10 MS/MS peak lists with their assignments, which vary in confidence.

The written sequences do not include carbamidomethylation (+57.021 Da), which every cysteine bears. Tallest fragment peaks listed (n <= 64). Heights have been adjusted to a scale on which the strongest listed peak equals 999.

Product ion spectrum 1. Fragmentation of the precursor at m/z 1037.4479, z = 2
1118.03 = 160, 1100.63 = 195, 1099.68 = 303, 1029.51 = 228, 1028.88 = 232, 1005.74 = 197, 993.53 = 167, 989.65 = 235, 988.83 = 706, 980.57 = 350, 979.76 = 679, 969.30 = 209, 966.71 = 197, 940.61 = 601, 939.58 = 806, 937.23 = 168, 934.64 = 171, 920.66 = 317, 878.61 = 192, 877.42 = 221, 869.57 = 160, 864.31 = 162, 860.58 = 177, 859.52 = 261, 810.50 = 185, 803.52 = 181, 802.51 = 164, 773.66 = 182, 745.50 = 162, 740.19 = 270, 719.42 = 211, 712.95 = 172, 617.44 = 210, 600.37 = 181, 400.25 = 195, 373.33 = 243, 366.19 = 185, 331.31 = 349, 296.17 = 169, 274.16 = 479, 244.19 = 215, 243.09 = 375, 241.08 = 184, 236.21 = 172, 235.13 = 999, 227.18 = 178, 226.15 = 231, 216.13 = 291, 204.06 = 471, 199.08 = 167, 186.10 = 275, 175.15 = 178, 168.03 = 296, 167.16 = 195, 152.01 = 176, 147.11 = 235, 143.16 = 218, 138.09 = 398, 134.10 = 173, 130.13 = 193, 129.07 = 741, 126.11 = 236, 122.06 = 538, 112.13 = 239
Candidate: not identified

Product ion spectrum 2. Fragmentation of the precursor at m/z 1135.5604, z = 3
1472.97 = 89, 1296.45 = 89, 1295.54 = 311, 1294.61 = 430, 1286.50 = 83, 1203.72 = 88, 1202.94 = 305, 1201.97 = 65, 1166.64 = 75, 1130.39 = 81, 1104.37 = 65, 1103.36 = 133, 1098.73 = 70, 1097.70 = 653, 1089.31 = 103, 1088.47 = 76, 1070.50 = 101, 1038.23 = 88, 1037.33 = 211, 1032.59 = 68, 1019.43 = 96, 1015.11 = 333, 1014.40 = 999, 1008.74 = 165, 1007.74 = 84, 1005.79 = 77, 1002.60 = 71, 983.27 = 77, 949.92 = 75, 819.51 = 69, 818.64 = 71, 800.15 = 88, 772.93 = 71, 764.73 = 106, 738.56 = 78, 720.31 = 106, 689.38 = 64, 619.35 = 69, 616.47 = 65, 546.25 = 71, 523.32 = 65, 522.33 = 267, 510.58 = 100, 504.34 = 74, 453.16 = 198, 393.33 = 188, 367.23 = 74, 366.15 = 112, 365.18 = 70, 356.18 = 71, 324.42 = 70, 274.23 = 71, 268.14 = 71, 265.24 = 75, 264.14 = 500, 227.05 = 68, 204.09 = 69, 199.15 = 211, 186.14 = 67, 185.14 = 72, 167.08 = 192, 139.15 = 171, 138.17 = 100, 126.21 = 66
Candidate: unidentified

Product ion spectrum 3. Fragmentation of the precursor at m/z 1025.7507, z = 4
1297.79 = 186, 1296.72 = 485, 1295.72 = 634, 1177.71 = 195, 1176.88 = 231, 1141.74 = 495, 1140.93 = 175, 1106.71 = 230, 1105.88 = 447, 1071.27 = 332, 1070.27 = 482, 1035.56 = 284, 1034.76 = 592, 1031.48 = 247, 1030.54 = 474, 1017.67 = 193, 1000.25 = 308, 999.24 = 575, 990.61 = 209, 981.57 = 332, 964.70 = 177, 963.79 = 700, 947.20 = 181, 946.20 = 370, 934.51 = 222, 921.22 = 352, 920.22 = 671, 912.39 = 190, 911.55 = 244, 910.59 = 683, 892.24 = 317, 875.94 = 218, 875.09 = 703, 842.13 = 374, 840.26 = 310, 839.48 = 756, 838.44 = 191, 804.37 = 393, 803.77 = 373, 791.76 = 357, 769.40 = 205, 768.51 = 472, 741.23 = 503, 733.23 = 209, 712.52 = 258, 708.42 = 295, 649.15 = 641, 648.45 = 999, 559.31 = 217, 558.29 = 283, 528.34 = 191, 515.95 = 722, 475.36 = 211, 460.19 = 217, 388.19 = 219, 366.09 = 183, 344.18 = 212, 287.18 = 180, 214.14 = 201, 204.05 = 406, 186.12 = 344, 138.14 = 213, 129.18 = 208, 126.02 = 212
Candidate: unidentified

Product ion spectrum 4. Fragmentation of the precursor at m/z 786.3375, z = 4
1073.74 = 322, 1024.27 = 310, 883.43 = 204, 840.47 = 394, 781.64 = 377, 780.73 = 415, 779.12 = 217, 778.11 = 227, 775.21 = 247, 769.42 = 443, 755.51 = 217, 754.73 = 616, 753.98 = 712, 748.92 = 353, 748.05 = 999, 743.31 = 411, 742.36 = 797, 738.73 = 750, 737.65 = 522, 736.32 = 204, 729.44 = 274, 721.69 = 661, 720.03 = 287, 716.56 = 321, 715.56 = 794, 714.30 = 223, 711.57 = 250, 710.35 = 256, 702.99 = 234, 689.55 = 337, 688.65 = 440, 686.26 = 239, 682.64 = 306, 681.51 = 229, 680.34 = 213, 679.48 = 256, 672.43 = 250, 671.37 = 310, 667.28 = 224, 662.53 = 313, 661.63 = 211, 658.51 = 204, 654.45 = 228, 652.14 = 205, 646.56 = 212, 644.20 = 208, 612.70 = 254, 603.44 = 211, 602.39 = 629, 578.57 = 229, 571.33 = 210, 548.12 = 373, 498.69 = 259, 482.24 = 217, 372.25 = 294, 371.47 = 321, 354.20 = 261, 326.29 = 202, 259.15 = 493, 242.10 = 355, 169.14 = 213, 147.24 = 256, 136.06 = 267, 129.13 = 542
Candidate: none found

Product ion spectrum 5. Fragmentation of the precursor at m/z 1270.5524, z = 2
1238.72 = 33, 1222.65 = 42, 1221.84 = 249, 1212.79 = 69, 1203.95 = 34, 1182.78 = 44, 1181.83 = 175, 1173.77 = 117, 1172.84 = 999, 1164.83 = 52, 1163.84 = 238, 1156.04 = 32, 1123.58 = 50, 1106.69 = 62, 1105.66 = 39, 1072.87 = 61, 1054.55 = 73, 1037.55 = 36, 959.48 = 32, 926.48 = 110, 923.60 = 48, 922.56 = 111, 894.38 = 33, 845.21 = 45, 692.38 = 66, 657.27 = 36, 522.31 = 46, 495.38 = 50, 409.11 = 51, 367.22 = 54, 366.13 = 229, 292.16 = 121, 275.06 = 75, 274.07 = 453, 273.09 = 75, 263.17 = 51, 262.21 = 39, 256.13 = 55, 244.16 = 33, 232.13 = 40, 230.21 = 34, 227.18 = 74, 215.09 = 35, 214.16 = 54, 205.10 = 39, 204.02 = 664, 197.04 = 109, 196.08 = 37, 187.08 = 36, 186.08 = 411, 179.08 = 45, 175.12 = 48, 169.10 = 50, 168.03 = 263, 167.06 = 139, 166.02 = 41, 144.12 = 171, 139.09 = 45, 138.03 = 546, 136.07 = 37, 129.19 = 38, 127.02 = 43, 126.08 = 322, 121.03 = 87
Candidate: unidentified

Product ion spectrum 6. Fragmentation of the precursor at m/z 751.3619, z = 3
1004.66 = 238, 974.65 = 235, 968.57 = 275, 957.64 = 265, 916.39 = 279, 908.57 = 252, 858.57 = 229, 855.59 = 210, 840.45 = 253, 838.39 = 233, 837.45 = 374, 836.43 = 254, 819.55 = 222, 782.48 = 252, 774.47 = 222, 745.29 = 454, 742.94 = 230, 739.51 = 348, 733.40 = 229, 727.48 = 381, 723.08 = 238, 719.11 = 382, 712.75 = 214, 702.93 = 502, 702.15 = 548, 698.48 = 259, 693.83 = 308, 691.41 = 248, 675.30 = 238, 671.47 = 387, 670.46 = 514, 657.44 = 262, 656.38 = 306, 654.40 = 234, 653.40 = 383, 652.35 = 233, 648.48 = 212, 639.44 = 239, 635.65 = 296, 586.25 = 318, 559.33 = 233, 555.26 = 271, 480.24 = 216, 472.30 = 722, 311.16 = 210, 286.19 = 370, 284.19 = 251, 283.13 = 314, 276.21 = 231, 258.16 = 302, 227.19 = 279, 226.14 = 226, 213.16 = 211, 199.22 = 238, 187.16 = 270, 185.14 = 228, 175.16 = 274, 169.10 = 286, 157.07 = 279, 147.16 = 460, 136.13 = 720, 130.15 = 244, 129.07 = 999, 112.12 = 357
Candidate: SSEPVKETVQTTQSPT[+79.9663]PVEK - 60%; else SSEPVKETVQTTQS[+79.9663]PTPVEK - 40%
Localization is not certain.
Peak labels for the first candidate: y1-H2O 129.07 | y1 147.16 | b2-H2O 157.07 | b2 175.16 | y2 276.21 | b3-H2O 286.19 | y4 472.30 | y5-H3PO4 555.26 | y11(2+) 648.48 | y6-H3PO4 652.35 | y5 653.40 | y18(3+) 693.83 | prec-H3PO4(3+) 719.11 | y6-NH3 733.40 | b14-H2O(2+) 742.94 | y7 837.45 | y7 isotope 838.39 | b8-H2O 840.45 | b8 858.57 | b9 957.64 | y9-H3PO4 968.57 | b19-H3PO4(2+) 1004.66

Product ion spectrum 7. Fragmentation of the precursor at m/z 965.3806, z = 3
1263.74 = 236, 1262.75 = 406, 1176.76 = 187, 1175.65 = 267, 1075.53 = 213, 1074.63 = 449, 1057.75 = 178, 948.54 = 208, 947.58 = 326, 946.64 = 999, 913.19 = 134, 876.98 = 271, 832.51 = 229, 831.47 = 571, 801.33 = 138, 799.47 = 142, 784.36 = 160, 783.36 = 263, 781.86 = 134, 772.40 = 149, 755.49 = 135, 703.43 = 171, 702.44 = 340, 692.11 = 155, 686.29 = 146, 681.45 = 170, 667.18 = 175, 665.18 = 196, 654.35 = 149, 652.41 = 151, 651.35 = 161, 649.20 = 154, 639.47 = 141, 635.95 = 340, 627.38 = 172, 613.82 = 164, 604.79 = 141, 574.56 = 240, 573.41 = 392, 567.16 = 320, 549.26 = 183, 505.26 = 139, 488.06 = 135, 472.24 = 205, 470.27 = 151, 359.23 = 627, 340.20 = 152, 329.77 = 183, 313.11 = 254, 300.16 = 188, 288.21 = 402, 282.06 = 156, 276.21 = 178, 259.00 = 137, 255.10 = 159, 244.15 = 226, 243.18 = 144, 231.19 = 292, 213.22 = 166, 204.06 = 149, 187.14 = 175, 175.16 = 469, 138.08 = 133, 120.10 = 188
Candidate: SS[+79.9663]S[+79.9663]NESFSSNQSTESTQDEETLALR - 15%; else SS[+79.9663]SNESFSSNQS[+79.9663]TESTQDEETLALR - 5%; else S[+79.9663]SS[+79.9663]NESFSSNQSTESTQDEETLALR - 5%; else SS[+79.9663]SNES[+79.9663]FSSNQSTESTQDEETLALR - 5%
Localization is not certain.
Peak labels for the first candidate: imm. F 120.10 | y1 175.16 | b2 255.10 | y2 288.21 | y3 359.23 | y4 472.24 | b5-H3PO4 567.16 | y5 573.41 | b5 665.18 | y6 702.44 | b7-H3PO4 801.33 | y7 831.47 | y7 isotope 832.51 | y8 946.64 | y8 isotope 947.58 | y9 1074.63 | y9 isotope 1075.53 | y10 1175.65 | y10 isotope 1176.76 | y11 1262.75 | y11 isotope 1263.74

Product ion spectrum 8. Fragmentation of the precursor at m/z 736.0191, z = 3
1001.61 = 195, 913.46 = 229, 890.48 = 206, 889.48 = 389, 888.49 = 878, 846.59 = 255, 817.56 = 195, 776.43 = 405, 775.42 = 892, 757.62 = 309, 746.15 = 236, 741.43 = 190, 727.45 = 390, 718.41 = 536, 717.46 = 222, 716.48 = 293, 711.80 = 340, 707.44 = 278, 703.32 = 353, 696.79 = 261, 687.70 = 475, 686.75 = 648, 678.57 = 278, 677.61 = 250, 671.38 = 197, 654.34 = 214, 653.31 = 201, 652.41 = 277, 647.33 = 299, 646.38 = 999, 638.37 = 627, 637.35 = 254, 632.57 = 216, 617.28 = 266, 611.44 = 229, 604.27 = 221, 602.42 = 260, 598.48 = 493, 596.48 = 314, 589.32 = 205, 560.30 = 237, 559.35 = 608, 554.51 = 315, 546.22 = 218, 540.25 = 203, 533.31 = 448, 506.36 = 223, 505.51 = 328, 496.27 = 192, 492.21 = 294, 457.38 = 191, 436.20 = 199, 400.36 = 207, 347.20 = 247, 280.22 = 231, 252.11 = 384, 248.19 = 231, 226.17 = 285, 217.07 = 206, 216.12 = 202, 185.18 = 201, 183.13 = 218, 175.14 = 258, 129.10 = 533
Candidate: SDSQQAVKS[+79.9663]PPLLESPDATR - 99%
Peak labels: y1 175.14 | b2-H2O 185.18 | y5(2+) 280.22 | y3 347.20 | b9-H3PO4(2+) 457.38 | b5 546.22 | b11-H3PO4(2+) or y15(3+) 554.51 | y5 559.35 | y5 isotope 560.30 | a6 or y11-H2O(2+) 589.32 | y11(2+) 598.48 | b6 617.28 | y6 646.38 | y6 isotope 647.33 | prec-H3PO4(3+) 703.32 | b13-H2O(2+) or y19(3+) 707.44 | b13(2+) or b7 716.48 | y13(2+) 746.15 | y7 775.42 | y7 isotope 776.43 | y8 888.49 | y8 isotope 889.48 | b9-H3PO4 913.46 | y9 1001.61

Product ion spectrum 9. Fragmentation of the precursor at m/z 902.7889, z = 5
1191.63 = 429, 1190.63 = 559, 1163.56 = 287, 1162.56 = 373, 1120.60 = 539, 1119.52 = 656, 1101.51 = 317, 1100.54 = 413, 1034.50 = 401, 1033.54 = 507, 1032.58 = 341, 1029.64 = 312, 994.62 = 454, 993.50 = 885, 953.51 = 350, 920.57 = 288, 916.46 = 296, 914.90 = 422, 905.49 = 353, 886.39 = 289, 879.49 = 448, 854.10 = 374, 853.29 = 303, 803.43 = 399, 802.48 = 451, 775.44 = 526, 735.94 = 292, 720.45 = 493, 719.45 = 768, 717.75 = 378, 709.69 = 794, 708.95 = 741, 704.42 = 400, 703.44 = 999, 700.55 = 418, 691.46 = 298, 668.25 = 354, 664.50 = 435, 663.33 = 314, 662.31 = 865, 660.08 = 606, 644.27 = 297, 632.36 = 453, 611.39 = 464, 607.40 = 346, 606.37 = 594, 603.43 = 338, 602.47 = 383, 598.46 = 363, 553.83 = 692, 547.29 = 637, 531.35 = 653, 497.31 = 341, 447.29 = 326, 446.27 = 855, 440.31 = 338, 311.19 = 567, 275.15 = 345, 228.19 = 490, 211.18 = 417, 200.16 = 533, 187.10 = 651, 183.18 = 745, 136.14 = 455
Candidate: unassigned

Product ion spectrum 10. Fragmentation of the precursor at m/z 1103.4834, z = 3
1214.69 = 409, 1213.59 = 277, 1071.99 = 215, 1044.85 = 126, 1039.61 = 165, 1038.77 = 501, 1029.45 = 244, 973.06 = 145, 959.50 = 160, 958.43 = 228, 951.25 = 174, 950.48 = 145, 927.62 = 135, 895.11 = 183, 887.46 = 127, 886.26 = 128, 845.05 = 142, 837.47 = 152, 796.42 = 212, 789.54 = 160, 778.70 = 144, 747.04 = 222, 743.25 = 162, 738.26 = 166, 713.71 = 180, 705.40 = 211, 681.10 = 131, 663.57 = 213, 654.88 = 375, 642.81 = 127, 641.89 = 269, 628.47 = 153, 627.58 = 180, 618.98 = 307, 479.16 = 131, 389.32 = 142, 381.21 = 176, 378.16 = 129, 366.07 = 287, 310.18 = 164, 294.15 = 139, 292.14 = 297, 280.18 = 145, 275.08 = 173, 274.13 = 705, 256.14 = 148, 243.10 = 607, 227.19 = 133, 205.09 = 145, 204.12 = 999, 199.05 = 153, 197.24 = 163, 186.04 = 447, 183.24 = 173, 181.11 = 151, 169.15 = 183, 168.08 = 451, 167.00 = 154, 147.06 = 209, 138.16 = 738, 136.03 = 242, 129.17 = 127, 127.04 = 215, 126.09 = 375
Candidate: RPEFFTFGGNTAVLT[+79.9663]PLS[+79.9663]PSASENCSAYK - 80%; else RPEFFTFGGNTAVLT[+79.9663]PLSPS[+79.9663]ASENCSAYK - 5%; else RPEFFTFGGNT[+79.9663]AVLTPLS[+79.9663]PSASENCSAYK - 5%
Localization is not certain.
Peak labels for the first candidate: a1 or y1-H2O 129.17 | imm. Y 136.03 | y1 147.06 | y2-H2O 292.14 | y2 310.18 | y3 381.21 | b12(2+) 663.57 | y14-H3PO4(2+) 747.04 | y15-H3PO4(2+) 837.47 | y15(2+) 886.26 | y8 958.43 | y8 isotope 959.50 | y9 1029.45 | y11 1213.59

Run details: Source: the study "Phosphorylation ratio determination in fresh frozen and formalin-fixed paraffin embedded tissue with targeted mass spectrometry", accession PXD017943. Material from Homo sapiens was analysed. The spectra were recorded on Orbitrap Fusion Lumos. Fragments were measured at unit resolution, so match them within 0.5 m/z.